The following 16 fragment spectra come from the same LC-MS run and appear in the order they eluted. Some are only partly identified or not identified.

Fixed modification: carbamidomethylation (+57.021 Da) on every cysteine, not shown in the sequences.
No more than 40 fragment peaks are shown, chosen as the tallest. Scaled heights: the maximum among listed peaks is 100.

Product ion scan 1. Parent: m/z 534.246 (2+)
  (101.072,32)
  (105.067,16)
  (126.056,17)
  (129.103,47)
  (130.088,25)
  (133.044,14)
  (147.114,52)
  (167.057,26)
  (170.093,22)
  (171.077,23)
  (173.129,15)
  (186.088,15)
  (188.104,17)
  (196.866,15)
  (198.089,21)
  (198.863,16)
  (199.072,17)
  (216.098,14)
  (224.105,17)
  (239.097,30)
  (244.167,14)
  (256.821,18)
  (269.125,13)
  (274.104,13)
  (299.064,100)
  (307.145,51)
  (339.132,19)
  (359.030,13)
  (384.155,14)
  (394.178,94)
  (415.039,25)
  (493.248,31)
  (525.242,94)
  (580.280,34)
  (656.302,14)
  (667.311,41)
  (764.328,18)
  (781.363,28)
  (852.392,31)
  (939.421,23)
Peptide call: QSANSSVSCK
Confidence in the match: very strong
Calculated monoisotopic mass: 1066.4713 Da; Protein: Uncharacterized protein (CAALFM_C105180CA, A0A1D8PDI3); Protein positions: 42-51
Identified fragments: 101.07 is a1, 129.10 is y1-H2O, 130.09 is y1-NH3, 133.04 is imm(C(cam)), 147.11 is y1, 186.09 is internal-AN, 188.10 is a2, 198.09 is b2-H2O, 199.07 is b2-NH3, 216.10 is b2, 269.13 is b3-H2O, 307.15 is y2, 384.16 is b4-NH3, 394.18 is y3, 493.25 is y4, 525.24 is precursor-H2O++, 580.28 is y5, 656.30 is b7-H2O, 667.31 is y6, 764.33 is y7-NH3, 781.36 is y7, 852.39 is y8, 939.42 is y9

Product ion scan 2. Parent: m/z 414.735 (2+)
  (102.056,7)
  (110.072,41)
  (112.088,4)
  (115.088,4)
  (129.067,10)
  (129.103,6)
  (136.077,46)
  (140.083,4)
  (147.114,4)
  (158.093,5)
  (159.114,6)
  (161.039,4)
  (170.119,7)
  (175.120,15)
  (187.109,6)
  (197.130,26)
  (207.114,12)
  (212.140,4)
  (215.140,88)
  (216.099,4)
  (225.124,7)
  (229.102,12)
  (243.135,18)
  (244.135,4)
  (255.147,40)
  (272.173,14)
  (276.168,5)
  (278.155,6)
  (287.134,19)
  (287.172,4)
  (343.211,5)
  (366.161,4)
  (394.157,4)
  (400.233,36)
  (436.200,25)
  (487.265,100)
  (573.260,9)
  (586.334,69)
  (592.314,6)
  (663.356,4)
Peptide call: EIVSGAPR
Confidence in the match: very strong
Calculated monoisotopic mass: 827.4501 Da; Protein: NADH dehydrogenase [ubiquinone] iron-sulfur protein 4, mitochondrial (CAALFM_C101010WA, A0A1D8PCD3); Protein positions: 38-45
Identified fragments: 102.06 is a1, 112.09 is imm(R-NH3), 129.07 is internal-GA, 158.09 is y1-NH3, 159.11 is internal-VS-CO, 175.12 is y1, 187.11 is internal-VS, 215.14 is a2, 216.10 is internal-SGA, 225.12 is b2-H2O, 243.14 is b2, 244.14 is y5++, 255.15 is y2-NH3, 272.17 is y2, 343.21 is y3, 400.23 is y4, 487.27 is y5, 586.33 is y6

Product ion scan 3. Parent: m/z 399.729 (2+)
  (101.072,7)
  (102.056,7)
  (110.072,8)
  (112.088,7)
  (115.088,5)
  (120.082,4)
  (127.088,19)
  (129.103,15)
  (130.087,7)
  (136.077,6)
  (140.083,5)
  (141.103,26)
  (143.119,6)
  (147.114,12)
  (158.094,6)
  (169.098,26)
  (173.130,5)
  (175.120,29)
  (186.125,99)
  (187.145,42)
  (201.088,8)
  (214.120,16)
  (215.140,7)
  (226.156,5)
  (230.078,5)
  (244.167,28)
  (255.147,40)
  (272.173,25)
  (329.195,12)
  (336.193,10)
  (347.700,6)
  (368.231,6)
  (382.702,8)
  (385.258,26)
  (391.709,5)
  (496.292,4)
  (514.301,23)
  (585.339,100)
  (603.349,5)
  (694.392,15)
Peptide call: NVAELPR
Confidence in the match: very strong
Calculated monoisotopic mass: 797.4396 Da; Protein: Acetolactate synthase (ILV2, A0A1D8PJF9); Protein positions: 218-224
Identified fragments: 102.06 is imm(E), 112.09 is imm(R-NH3), 158.09 is y1-NH3, 175.12 is y1, 186.13 is a2, 201.09 is internal-AE, 214.12 is b2, 255.15 is y2-NH3, 272.17 is y2, 368.23 is y3-NH3, 385.26 is y3, 496.29 is y4-H2O, 514.30 is y4, 585.34 is y5

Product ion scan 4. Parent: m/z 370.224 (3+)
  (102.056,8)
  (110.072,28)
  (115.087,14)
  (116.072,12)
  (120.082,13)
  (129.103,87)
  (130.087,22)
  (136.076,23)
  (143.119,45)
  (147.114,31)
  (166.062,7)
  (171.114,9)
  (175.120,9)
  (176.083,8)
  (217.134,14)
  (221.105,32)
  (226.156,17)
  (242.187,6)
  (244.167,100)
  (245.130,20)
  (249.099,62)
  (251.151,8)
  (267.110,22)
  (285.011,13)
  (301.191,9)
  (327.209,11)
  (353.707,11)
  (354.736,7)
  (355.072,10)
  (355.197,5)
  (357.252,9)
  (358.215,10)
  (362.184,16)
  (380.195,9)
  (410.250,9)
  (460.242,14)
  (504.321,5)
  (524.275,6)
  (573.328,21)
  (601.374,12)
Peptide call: EHLKPFLPK
Confidence in the match: very strong
Calculated monoisotopic mass: 1107.6441 Da; Protein: Glycine cleavage system P protein (GCV2, A0A1D8PE97); Protein positions: 757-765
Identified fragments: 102.06 is a1, 110.07 is imm(H), 120.08 is imm(F), 129.10 is y1-H2O, 130.09 is y1-NH3, 147.11 is y1, 217.13 is internal-PF-CO, 226.16 is y2-H2O, 242.19 is internal-LK, 244.17 is y2, 245.13 is internal-PF, 249.10 is b2-H2O, 251.15 is internal-HL, 267.11 is b2, 301.19 is y5++, 327.21 is y8+++, 357.25 is y3, 358.22 is internal-PFL, 362.18 is b3-H2O, 380.20 is b3, 504.32 is y4, 601.37 is y5

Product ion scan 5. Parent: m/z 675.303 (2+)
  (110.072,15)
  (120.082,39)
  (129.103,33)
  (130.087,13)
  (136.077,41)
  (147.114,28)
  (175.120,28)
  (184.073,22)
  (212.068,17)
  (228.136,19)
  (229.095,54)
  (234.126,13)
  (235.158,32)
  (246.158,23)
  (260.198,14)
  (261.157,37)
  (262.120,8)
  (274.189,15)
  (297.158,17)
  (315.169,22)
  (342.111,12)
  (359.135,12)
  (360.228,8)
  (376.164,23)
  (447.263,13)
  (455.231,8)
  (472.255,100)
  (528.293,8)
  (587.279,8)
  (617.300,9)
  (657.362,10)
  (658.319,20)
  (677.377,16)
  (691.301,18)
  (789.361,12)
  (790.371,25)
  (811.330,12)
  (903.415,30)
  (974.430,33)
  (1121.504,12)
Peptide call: NNFANMADPEAR
Confidence in the match: very strong
Calculated monoisotopic mass: 1348.5830 Da; Protein: Elongation factor 3 (CEF3, P25997); Protein positions: 299-310
Identified fragments: 120.08 is imm(F), 175.12 is y1, 212.07 is b2-NH3, 229.10 is b2, 234.13 is internal-NF-CO, 246.16 is y2, 262.12 is internal-NF, 359.14 is b3-NH3, 376.16 is b3, 455.23 is y4-NH3, 472.26 is y4, 587.28 is y5, 658.32 is y6, 789.36 is y7, 1121.50 is y10

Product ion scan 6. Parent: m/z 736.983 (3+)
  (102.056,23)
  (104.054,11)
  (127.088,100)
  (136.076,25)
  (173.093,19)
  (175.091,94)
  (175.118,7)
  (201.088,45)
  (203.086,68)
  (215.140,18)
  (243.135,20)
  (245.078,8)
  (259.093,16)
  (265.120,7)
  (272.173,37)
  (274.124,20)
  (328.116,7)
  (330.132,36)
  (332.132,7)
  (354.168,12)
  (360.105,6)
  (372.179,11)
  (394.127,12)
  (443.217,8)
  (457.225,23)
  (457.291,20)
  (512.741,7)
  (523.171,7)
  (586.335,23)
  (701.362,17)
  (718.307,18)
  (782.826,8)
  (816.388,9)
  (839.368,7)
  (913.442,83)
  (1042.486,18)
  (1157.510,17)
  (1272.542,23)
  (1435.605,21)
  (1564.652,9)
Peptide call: AMAEELEYDDEPDDEGKPR
Confidence in the match: very strong
Calculated monoisotopic mass: 2207.9165 Da; Protein: Cytochrome b-c1 complex catalytic subunit, mitochondrial (CYT1, A0A1D8PHA3); Protein positions: 108-126
Identified fragments: 102.06 is imm(E), 104.05 is imm(M), 136.08 is imm(Y), 173.09 is internal-AE-CO, 175.09 is a2, 175.12 is y1, 201.09 is internal-AE, 203.09 is b2, 215.14 is internal-EL-CO, 243.14 is internal-EL, 245.08 is internal-DE, 259.09 is internal-EE, 272.17 is y2, 274.12 is b3, 328.12 is internal-PDD, 330.13 is internal-AEE, 332.13 is internal-MAE, 354.17 is internal-EEL-H2O, 360.11 is internal-DDE, 372.18 is internal-EEL, 394.13 is internal-YDD, 443.22 is internal-AEEL, 457.23 is y8++, 457.29 is y4, 512.74 is y9-H2O++, 523.17 is internal-EYDD, 586.34 is y5, 701.36 is y6, 718.31 is y12++, 782.83 is y13++, 816.39 is y7, 839.37 is y14++, 913.44 is y8, 1042.49 is y9, 1157.51 is y10, 1272.54 is y11, 1435.61 is y12, 1564.65 is y13

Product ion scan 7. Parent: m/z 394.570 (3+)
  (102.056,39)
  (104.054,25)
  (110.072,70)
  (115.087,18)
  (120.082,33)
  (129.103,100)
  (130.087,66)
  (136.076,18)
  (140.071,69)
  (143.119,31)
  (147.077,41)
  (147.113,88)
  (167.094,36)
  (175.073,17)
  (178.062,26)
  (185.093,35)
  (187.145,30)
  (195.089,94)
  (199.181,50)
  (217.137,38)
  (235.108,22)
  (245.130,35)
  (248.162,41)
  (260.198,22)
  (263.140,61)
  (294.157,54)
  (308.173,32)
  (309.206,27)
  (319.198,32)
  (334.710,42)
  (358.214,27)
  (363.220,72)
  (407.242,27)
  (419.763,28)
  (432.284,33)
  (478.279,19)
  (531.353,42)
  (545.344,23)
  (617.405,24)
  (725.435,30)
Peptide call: ETLIGHVIATK
Confidence in the match: very strong
Calculated monoisotopic mass: 1180.6816 Da; Protein: Polyamine acetyltransferase (CAALFM_C114500CA, A0A1D8PFY0); Protein positions: 98-108
Identified fragments: 102.06 is a1, 110.07 is imm(H), 129.10 is y1-H2O, 130.09 is y1-NH3, 147.11 is y1, 248.16 is y2, 294.16 is internal-GHV, 308.17 is internal-IGH, 319.20 is y3, 334.71 is y6++, 363.22 is y7++, 407.24 is internal-IGHV, 419.76 is y8++, 432.28 is y4, 531.35 is y5, 725.44 is y7

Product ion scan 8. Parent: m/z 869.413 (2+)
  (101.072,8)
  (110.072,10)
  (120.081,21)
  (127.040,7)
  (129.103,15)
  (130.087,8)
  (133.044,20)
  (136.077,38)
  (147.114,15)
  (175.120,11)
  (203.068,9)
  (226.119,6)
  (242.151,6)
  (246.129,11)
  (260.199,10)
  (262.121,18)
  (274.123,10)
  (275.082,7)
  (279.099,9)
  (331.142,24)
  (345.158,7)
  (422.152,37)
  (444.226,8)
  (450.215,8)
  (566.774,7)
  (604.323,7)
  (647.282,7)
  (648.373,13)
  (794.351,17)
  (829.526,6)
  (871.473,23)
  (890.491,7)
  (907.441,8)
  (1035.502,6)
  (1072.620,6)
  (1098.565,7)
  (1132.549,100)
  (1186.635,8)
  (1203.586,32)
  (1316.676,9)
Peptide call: FNCIAPGAIGGTEGMSR
Confidence in the match: very strong
Calculated monoisotopic mass: 1736.7974 Da; Protein: 2,4-dienoyl-CoA reductase [(3E)-enoyl-CoA-producing] (SPS20, Q59SL5); Protein positions: 198-214
Identified fragments: 120.08 is imm(F), 133.04 is imm(C(cam)), 175.12 is y1, 226.12 is internal-APG, 242.15 is internal-GAI, 246.13 is internal-CI-CO, 262.12 is b2, 274.12 is internal-CI, 275.08 is internal-NC, 422.15 is b3, 450.22 is y4, 566.77 is y12++, 794.35 is y8, 907.44 is y9, 1035.50 is y11, 1132.55 is y12, 1203.59 is y13, 1316.68 is y14

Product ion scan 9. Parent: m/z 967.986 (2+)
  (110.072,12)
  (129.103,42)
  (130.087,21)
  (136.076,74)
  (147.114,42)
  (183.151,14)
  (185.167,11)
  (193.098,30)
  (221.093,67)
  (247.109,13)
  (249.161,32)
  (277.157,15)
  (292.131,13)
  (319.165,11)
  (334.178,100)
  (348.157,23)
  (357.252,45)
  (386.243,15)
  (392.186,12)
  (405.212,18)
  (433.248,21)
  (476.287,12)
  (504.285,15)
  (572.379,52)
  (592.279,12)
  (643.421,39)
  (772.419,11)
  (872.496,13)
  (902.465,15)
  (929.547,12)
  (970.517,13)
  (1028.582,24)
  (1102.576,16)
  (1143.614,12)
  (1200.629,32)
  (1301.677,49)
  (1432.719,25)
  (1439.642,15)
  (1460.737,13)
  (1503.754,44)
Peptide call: YLDEEENIKDVTEPIK
Confidence in the match: strong
Calculated monoisotopic mass: 1933.9521 Da; Protein: Coronin (CRN1, A0A1D8PQZ0); Protein positions: 120-135
Identified fragments: 129.10 is y1-H2O, 130.09 is y1-NH3, 136.08 is imm(Y), 147.11 is y1, 249.16 is a2, 277.16 is b2, 357.25 is y3, 392.19 is b3, 929.55 is y8

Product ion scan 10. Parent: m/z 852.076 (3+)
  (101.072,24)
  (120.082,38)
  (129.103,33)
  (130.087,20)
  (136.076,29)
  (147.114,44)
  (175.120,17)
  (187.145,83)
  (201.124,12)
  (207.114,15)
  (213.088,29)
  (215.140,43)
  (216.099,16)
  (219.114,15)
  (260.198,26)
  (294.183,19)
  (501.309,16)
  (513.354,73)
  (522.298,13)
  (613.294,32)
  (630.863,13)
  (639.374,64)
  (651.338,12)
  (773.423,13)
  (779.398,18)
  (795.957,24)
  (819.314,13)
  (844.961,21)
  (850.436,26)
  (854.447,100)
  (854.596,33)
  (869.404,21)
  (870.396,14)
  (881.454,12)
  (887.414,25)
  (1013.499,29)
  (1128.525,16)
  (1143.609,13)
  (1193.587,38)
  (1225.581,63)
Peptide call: TLTNEEAGALAGSNPDYAQEDLFK
Confidence in the match: strong
Calculated monoisotopic mass: 2553.1871 Da; Protein: Peroxisomal catalase (CAT1, O13289); Protein positions: 222-245
Identified fragments: 101.07 is imm(Q), 120.08 is imm(F), 129.10 is y1-H2O, 130.09 is y1-NH3, 136.08 is imm(Y), 147.11 is y1, 187.15 is a2, 213.09 is internal-PD, 215.14 is b2, 216.10 is internal-TN, 294.18 is y2, 522.30 is y4, 613.29 is y10++, 651.34 is y5, 779.40 is y6, 850.44 is y7, 869.40 is b9-H2O, 870.40 is b9-NH3, 887.41 is b9, 1013.50 is y8, 1128.53 is y9, 1225.58 is y10

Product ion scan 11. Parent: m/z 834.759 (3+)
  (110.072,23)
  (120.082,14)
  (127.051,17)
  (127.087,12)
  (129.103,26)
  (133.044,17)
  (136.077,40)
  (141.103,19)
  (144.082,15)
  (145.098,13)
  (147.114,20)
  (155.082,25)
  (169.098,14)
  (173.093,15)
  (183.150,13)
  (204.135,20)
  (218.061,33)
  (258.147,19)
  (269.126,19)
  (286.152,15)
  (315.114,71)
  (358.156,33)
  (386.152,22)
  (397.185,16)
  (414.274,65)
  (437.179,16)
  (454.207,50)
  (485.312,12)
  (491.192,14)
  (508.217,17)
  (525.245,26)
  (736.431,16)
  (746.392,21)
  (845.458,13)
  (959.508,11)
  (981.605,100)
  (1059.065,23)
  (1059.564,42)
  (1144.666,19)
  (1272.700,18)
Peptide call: CGPAPGTPLHELVDVNVCTAPLGK
Confidence in the match: strong
Calculated monoisotopic mass: 2501.2407 Da; Protein: Phosphatidate phosphatase (DPP2, Q59TT9); Protein positions: 142-165
Identified fragments: 110.07 is imm(H), 129.10 is y1-H2O, 133.04 is a1, 147.11 is y1, 204.14 is y2, 218.06 is b2, 315.11 is b3, 358.16 is a4, 386.15 is b4, 414.27 is y4, 485.31 is y5, 746.39 is y7, 845.46 is y8, 959.51 is y9, 1059.07 is y20++, 1059.56 is y20++ 13C

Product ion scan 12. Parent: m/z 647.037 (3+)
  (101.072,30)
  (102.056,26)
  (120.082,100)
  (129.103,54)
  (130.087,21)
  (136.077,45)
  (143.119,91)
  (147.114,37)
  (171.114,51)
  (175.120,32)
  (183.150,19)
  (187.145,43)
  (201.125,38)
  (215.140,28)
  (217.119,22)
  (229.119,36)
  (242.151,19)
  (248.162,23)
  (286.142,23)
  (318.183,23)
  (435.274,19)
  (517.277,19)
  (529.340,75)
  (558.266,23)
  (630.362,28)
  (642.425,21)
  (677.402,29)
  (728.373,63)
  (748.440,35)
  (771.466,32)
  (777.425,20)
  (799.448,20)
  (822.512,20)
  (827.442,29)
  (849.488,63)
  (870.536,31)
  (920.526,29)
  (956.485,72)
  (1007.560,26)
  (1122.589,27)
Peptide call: SRAENIGVEIVEIPLATK
Confidence in the match: very strong
Calculated monoisotopic mass: 1938.0786 Da; Protein: Glycine cleavage system P protein (GCV2, A0A1D8PE97); Protein positions: 217-234
Identified fragments: 102.06 is imm(E), 129.10 is y1-H2O, 130.09 is y1-NH3, 147.11 is y1, 248.16 is y2, 286.14 is internal-GVE, 529.34 is y5, 558.27 is b5, 642.43 is y6, 728.37 is b7, 748.44 is y14++, 771.47 is y7, 799.45 is a8, 827.44 is b8, 870.54 is y8, 956.49 is b9

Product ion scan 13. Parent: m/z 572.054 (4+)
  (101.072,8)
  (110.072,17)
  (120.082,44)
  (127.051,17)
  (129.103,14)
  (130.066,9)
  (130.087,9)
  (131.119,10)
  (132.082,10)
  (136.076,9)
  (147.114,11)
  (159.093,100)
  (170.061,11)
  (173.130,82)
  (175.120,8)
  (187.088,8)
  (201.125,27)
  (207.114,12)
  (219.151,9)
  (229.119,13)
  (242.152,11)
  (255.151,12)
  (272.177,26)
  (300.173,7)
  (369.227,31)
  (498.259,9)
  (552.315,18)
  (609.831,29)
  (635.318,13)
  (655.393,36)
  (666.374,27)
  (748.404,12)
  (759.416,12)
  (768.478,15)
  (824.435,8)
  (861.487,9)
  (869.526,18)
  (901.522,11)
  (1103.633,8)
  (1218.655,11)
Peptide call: GDIDPNRDLIDSLLIHSTYK
Confidence in the match: strong
Calculated monoisotopic mass: 2284.1699 Da; Protein: Lanosterol 14-alpha demethylase (ERG11, P10613); Protein positions: 268-287
Identified fragments: 110.07 is imm(H), 129.10 is y1-H2O, 130.09 is y1-NH3, 136.08 is imm(Y), 147.11 is y1, 498.26 is y4, 635.32 is y5, 748.40 is y6, 759.42 is y13++, 861.49 is y7

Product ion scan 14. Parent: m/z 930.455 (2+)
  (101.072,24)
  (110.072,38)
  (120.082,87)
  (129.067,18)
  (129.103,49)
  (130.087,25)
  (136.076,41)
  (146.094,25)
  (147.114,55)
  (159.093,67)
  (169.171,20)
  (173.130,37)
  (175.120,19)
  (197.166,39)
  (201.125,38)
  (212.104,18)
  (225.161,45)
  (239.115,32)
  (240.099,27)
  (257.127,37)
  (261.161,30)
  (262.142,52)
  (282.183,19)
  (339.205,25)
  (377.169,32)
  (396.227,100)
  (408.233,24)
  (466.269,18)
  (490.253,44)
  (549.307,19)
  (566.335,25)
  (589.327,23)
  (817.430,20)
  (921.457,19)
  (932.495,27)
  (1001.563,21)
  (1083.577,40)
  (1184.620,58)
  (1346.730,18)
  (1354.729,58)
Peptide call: QQWCQQALDLVLDDK
Confidence in the match: very strong
Calculated monoisotopic mass: 1858.8883 Da; Protein: Alcohol dehydrogenase-like N-terminal domain-containing protein (CAALFM_CR07780WA, A0A1D8PTL3); Protein positions: 565-579
Identified fragments: 101.07 is a1, 129.10 is y1-H2O, 130.09 is y1-NH3, 147.11 is y1, 159.09 is imm(W), 239.12 is b2-H2O, 240.10 is b2-NH3, 257.13 is b2, 262.14 is y2, 377.17 is y3, 490.25 is y4, 589.33 is y5, 817.43 is y7, 921.46 is precursor-H2O++, 1001.56 is y9

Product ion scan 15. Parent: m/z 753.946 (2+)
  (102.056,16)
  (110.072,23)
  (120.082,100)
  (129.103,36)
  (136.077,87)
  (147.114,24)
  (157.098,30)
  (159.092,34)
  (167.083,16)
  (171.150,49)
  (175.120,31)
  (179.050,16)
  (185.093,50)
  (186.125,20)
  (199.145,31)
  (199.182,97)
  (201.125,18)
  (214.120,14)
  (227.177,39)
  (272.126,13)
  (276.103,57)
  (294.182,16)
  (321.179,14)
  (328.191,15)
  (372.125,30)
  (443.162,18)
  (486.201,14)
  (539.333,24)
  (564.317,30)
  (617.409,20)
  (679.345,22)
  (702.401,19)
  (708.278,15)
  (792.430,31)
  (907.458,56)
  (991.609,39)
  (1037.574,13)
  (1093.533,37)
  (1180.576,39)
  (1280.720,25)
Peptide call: LISTTPFSLLISSK
Confidence in the match: weak
Identified fragments: 120.08 is imm(F), 129.10 is y1-H2O, 147.11 is y1, 199.18 is a2, 227.18 is b2, 321.18 is y3, 1280.72 is y12
Probably co-isolated: DDPSWDLDLFER, 2+, precursor 754.34. Ions: 175.12 is y1, 564.32 is y4, 679.35 is y5, 792.43 is y6, 907.46 is y7, 1093.53 is y8

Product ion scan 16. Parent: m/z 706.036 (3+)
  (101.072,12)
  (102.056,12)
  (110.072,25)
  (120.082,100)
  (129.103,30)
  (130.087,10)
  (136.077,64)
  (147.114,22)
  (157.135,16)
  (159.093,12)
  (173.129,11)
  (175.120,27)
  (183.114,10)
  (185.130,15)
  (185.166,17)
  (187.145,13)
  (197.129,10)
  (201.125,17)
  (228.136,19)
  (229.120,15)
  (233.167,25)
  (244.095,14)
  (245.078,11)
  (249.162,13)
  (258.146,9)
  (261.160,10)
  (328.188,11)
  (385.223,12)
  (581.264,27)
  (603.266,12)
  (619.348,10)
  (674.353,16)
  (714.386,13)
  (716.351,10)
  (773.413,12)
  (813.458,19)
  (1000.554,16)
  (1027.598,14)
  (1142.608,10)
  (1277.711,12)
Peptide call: FLNEDEIIDTIVSEIHTK
Confidence in the match: strong
Calculated monoisotopic mass: 2115.0736 Da; Protein: Mismatch repair ATPase (MLH1, Q59SL0); Protein positions: 329-346
Identified fragments: 102.06 is imm(E), 110.07 is imm(H), 120.08 is imm(F), 129.10 is y1-H2O, 130.09 is y1-NH3, 147.11 is y1, 233.17 is a2, 261.16 is b2, 385.22 is y3, 619.35 is y11-H2O++, 714.39 is y6, 813.46 is y7, 1027.60 is y9, 1142.61 is y10

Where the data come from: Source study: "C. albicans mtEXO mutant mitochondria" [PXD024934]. This one is from Candida albicans. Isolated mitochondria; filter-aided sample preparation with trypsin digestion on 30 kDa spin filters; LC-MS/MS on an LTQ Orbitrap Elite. Experimental condition: material: isolated mitochondria; extract: FASP trypsin digest. The protein sample was treated with trypsin for digestion. Spectra were recorded on LTQ Orbitrap Elite using HCD fragmentation.